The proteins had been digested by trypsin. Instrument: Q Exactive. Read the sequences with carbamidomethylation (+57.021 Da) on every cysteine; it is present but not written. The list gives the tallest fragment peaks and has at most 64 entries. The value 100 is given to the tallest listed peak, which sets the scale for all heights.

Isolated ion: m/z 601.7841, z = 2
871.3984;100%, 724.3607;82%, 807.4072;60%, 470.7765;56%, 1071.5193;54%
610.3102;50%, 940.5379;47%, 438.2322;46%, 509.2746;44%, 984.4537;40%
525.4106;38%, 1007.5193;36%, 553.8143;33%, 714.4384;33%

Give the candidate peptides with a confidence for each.
1) MSIM(+15.99)NTAGSFK | 99%

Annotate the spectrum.
438.2322 -> y(4); 509.2746 -> y(5); 610.3102 -> y(6); 724.3607 -> y(7); 871.3984 -> y(8); 1071.5193 -> y(10); 1007.5193 -> y(10)-CH4SO